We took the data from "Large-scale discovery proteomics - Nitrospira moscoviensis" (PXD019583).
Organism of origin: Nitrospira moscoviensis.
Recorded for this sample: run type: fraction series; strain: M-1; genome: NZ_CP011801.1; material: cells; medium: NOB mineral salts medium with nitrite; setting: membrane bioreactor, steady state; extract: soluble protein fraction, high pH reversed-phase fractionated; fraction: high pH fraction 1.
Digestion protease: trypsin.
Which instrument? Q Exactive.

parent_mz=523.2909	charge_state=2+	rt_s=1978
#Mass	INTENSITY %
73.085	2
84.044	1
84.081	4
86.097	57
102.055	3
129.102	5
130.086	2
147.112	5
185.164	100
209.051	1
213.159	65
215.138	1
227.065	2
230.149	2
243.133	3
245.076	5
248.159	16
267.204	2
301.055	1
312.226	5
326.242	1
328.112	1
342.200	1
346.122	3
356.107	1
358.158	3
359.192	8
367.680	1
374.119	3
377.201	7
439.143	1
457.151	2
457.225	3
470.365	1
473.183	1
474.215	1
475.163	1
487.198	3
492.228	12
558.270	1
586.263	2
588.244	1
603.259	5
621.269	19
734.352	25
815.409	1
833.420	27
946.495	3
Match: VLVIEDETK
Est. probability: 0.99
Elemental formula: C46H80N10O17 | Monoisotopic mass: 1044.5703 Da | Error: -2.9 ppm | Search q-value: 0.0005 | Protein's organism: Nitrospira moscoviensis | Residues whose order the peaks leave open: none
Fragment annotation:
Imm-E-H2O: 84.044
Imm-K-NH3: 84.081
Imm-L/I: 86.097
Imm-E: 102.055
y1-H2O: 129.102
y1-NH3: 130.086
y1: 147.112
a2: 185.164
b2: 213.159
internal IE-CO: 215.138
internal ED-H2O: 227.065
y2-H2O: 230.149
internal IE: 243.133
internal ED: 245.076
y2: 248.159
b3: 312.226
internal LVI: 326.242
internal DET-H2O: 328.112
internal VIE: 342.200
internal DET: 346.122
internal EDE-H2O: 356.107
internal IED: 358.158
y3-H2O: 359.192
y6²⁺: 367.680
internal EDE: 374.119
y3: 377.201
internal VIED: 457.225
y4-H2O: 474.215
internal EDET: 475.163
internal IEDE: 487.198
y4: 492.228
y5-H2O: 603.259
y5: 621.269
y6: 734.352
y7-H2O: 815.409
y7: 833.420
y8: 946.495